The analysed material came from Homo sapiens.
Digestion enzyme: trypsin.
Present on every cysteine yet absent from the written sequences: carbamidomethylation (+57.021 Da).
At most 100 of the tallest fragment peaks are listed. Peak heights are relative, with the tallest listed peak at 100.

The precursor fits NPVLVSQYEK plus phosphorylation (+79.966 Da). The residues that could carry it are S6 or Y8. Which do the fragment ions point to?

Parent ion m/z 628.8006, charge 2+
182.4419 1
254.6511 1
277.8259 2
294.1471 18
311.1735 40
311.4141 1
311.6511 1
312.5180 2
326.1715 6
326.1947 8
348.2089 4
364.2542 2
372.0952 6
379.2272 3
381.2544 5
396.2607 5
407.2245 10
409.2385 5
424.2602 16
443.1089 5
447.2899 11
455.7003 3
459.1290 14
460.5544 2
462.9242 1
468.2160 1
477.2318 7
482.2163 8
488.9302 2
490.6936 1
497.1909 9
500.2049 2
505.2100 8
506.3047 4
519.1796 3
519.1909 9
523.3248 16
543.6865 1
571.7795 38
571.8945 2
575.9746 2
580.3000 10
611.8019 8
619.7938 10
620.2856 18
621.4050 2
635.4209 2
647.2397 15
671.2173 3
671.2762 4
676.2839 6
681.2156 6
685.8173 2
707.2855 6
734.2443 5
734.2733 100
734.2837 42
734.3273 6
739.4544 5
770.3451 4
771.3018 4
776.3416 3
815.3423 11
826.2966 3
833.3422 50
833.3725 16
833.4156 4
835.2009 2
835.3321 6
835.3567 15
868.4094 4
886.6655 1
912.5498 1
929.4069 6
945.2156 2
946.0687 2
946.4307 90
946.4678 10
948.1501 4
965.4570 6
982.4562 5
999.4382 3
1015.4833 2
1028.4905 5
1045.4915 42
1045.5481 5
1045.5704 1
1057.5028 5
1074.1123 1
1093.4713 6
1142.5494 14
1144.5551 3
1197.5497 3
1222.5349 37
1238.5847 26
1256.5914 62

Agreement with y3 at 519.1796 and y4 at 647.2397 is found for Y8 but not for S6. The site is Y8, and the peptide is written NPVLVSQY[Phospho]EK.

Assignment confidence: 99%
Labelled peaks:
734.2733  y5
946.4307  y7
1256.5914  p
833.3422  y6
1045.4915  y8
311.1735  b3
571.7795  y9²⁺
620.2856  p-NH3²⁺
294.1471  b3-NH3
424.2602  b4
523.3248  b5
647.2397  y4
1142.5494  y9
459.1290  internal-SQY[Phospho]
815.3423  y6-H2O
407.2245  b4-NH3
619.7938  p-H2O²⁺
1093.4713  b9-NH3
929.4069  y7-NH3
372.0952  internal-QY[Phospho]
1028.4905  y8-NH3
396.2607  a4
506.3047  b5-NH3
519.1796  y3